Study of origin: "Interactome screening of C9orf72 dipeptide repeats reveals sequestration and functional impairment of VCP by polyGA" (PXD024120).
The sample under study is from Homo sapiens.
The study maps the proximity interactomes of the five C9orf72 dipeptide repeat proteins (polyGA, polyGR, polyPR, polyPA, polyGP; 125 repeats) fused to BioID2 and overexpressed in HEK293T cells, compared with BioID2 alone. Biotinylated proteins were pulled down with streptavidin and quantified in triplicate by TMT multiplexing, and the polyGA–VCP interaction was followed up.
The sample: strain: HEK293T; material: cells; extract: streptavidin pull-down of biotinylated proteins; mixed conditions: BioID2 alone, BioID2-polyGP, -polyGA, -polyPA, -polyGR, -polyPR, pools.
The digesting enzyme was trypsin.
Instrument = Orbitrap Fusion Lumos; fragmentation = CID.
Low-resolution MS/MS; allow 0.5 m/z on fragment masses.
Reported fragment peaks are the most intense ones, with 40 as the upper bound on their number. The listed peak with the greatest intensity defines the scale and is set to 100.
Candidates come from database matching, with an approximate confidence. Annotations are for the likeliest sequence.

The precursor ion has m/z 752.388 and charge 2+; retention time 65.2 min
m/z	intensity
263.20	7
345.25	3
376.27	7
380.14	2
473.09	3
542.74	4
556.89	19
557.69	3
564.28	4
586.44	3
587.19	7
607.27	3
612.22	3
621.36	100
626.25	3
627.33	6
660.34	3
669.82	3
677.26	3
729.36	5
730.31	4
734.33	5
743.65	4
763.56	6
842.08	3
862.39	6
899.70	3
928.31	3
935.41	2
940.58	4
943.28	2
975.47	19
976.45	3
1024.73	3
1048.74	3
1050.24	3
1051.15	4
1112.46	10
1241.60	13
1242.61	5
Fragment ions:
263.20	y2 +PF
345.25	b1 +(+229.16)-D
587.19	b3 +LE
734.33	b4 +F
862.39	b5 +Q
975.47	b6 +L
1112.46	b7 +H
556.89	b7^2
1241.60	b8 +E
621.36	b8^2
976.45	b6+i
1242.61	b8+i
Possible peptides:
  (+229.16)-DLEFQLHEPF | 99%
Modifications: a TMT 6/10/11-plex tag on the N-terminus
Bonds covered: 7 of 9
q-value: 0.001
Protein: mRNA-decapping enzyme 1A (DCP1A, Q9NPI6)
Residues: 85-94
Species: Homo sapiens
Cleavage: one end was not made by the enzyme
Order not shown by the fragments: L2-E3, P9-F10